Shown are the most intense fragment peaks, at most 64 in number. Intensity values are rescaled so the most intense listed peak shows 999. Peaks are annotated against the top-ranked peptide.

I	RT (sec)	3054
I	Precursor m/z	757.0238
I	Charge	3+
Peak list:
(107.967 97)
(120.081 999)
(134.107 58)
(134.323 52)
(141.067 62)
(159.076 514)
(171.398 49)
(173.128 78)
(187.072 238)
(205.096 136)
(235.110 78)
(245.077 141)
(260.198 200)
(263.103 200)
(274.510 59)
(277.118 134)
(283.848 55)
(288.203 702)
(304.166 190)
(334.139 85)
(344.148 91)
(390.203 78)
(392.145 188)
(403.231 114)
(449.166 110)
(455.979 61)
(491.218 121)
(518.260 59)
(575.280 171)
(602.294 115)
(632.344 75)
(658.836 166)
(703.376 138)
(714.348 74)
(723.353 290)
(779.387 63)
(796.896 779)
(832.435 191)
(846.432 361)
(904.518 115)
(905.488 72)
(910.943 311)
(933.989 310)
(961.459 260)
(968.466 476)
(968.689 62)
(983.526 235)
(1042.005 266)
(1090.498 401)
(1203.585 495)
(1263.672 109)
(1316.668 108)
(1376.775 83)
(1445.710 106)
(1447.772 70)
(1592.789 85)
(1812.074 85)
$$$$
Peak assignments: 288.20 (y_2 +LR) | 403.23 (y_3 +D) | 518.26 (y_4 +D) | 575.28 (y_5 +G) | 703.38 (y_6 +K) | 961.46 (y_8 +EE) | 1090.50 (y_9 +E) | 1203.59 (y_10 +L) | 602.29 (y_10 2+) | 1316.67 (y_11 +I) | 658.84 (y_11 2+) | 1445.71 (y_12 +E) | 723.35 (y_12 2+) | 1592.79 (y_13 +F) | 796.90 (y_13 2+) | 846.43 (y_14 2+ +V) | 910.94 (y_15 2+ +E) | 968.47 (y_16 2+ +D) | 1042.01 (y_17 2+ +F) | 187.07 (b_2 +DA) | 334.14 (b_3 +F) | 449.17 (b_4 +D) | 714.35 (y_12-H2O 2+) | 159.08 (a_2) | 235.11 (internal-FD-CO) | 245.08 (internal-DE) | 263.10 (internal-FD) | 277.12 (internal-FE) | 344.15 (internal-DEV) | 390.20 (internal-FEI) | 392.15 (internal-FDE) | 120.08 (immonium F)
Top candidate: DAFDEVFEILEEEKGDDLR (prob. 0.99)
Modifications: none
Precursor error: +2.7 ppm
Bond coverage: 15 of 18
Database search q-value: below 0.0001
Species: Cellulophaga lytica
Precursor neutral mass: 2268.050 Da
Residues the ladder does not order: D1-A2, L18-R19

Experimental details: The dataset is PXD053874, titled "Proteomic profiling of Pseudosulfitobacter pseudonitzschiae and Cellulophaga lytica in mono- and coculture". Organisms in this study: Cellulophaga lytica and Pseudosulfitobacter pseudonitzschiae. Proteolysis: trypsin. Instrument: Orbitrap Exploris 480; fragmentation: HCD.